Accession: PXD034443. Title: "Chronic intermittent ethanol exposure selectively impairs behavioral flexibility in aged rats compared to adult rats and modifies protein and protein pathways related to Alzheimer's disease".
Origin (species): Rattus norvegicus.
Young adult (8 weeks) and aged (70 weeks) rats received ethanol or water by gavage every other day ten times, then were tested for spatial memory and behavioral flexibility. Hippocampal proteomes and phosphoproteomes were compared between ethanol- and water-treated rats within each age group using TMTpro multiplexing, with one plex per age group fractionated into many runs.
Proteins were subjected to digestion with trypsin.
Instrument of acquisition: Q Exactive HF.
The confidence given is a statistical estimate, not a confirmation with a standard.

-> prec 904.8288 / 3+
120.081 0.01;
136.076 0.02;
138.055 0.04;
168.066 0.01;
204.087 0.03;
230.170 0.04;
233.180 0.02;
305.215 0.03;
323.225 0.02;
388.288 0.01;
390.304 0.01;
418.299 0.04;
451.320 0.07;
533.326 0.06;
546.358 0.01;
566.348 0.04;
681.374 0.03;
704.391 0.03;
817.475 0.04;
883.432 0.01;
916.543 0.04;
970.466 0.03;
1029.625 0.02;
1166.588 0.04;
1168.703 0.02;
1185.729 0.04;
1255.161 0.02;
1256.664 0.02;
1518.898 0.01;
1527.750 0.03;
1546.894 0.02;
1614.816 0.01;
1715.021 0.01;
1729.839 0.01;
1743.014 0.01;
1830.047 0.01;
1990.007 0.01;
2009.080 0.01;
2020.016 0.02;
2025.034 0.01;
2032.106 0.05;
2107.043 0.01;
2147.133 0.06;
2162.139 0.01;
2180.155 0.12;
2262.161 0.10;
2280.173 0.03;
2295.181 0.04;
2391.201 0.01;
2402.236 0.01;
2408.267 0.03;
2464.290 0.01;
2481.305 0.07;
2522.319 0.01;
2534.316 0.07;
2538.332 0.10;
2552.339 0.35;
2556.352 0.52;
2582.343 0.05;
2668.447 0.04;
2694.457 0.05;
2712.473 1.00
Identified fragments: {"y1 +K(tmtpro)": 451.320, "y2 +D": 566.348, "y3 +D": 681.374, "y5 +SD": 883.432, "y6 +S": 970.466, "y8 +PV": 1166.588, "y11 +PYT": 1527.750, "y15": 2009.080, "y17 +GN": 2180.155, "y18 +D": 2295.181, "b1 +(tmtpro)-I": 418.299, "b2 +D": 533.326, "b4 +GN": 704.391, "b5 +L": 817.475, "b6 +V": 916.543, "b7 +I": 1029.625, "b8 +R": 1185.729, "b11 +PYT": 1546.894, "b13 +PV": 1743.014, "b14 +S": 1830.047, "b16 +SD": 2032.106, "b17 +D": 2147.133, "b18 +D": 2262.161, "y17-H2O": 2162.139, "b8-NH3": 1168.703, "a1": 390.304, "a11": 1518.898, "a13": 1715.021, "precursor": 2712.473, "imm(Y)": 136.076, "cleaved tag": 305.215}
What it could be:
1) (tmtpro)-IDGNLVIRPYTPVSSDDDK(tmtpro) (0.99)
Mods: a TMTpro tag on the N-terminus and a TMTpro tag on K19
Theoretical neutral mass: 2711.4627 Da
Precursor error: +0.7 ppm
Bonds covered: 13 of 18
From protein: NADH-cytochrome b5 reductase 3 (Cyb5r3, P20070)
Precursor neutral mass: 2711.465 Da
Stretches of unproven order: G3-N4, P9-T11, P12-V13, S15-D16